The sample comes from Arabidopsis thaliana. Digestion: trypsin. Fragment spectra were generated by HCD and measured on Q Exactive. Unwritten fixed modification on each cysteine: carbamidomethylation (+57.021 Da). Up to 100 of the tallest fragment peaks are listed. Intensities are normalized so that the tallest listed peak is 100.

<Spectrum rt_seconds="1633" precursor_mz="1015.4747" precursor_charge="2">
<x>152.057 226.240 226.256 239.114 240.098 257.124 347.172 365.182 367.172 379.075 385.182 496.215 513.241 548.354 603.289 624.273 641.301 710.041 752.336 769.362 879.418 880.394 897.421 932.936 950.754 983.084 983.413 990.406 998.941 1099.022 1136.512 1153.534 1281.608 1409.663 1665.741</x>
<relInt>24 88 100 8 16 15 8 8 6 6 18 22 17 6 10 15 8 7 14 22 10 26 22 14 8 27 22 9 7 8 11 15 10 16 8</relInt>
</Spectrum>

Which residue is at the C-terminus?
Phenylalanine, written F.

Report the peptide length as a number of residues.
16 residues in total.

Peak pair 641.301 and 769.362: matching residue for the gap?
For a gap of 128.061, the match is glutamine (Q), with residue mass 128.059.

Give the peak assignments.
  365.182 y3
  257.124 b2
  385.182 b3
  513.241 b4
  641.301 b5
  769.362 b6
  897.421 b7
  1153.534 b9
  1281.608 b10
  1409.663 b11
  347.172 y3-H2O
  239.114 b2-H2O
  240.098 b2-NH3
  367.172 b3-H2O
  496.215 b4-NH3
  624.273 b5-NH3
  752.336 b6-NH3
  879.418 b7-H2O
  880.394 b7-NH3
  1136.512 b9-NH3

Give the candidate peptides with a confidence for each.
QQQQQQQQQQQQQQAF
Match probability: 99%